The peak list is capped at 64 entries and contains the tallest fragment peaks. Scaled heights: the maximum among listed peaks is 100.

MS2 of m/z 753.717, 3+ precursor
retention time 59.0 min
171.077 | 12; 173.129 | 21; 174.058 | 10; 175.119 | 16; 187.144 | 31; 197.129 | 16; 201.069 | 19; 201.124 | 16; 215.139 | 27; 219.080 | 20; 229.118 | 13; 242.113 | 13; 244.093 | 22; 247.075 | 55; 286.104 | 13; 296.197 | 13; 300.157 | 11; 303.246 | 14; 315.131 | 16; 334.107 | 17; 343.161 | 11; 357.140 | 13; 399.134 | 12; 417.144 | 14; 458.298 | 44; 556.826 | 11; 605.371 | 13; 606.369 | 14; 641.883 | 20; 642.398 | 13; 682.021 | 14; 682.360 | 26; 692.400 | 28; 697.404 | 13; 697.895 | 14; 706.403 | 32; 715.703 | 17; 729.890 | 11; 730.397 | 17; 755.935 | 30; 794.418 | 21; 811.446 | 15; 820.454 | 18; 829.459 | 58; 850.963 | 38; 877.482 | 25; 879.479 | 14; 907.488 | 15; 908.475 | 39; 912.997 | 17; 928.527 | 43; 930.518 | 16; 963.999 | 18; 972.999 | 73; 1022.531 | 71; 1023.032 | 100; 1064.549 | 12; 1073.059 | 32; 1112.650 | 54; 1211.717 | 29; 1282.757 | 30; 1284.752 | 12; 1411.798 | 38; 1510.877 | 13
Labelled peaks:
458.298	y4
605.371	y5
692.400	y6
829.459	y7
928.527	y8
1112.650	y9
556.826	y9^2
1211.717	y10
606.369	y10^2
1282.757	y11
641.883	y11^2
1411.798	y12
706.403	y12^2
1510.877	y13
755.935	y13^2
820.454	y14^2
877.482	y15^2
912.997	y16^2
1064.549	y19^2
247.075	b2
334.107	b3
811.446	y7-18
697.404	y12-18^2
697.895	y12-17^2
417.144	b4-18
219.080	a2
187.144	int. TL-28
197.129	int. TL-18
201.124	int. EV-28
215.139	int. TL
229.118	int. EV
244.093	int. NE
300.157	int. VEA
315.131	int. ANE
343.161	int. NEV
Best match: MDSTANEVEAVK(prop)VHSFPTLK
Reliability: 90%
Next best: none
Calculated mass: 2258.1253 Da
Share of listed intensity explained: 54%
Precursor neutral mass: 2258.129 Da

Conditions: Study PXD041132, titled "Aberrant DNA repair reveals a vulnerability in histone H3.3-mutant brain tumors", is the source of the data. Sample origin: Homo sapiens. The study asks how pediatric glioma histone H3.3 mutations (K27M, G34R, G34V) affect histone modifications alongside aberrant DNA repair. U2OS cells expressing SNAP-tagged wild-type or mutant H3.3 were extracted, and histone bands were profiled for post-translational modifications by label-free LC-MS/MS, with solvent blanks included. Total extracts run on SDS-PAGE; histone and SNAP-H3.3 bands excised, propionylated, trypsin digested, C8 StageTip cleaned; C18 nanoLC 50-min gradient, Q Exactive HF DDA top10. Recorded for this sample: strain: U2OS; material: cells (histone gel bands from total extract). Enzyme used for proteolysis: trypsin. The peptide ions were fragmented by HCD; the mass spectrometer was Q Exactive HF.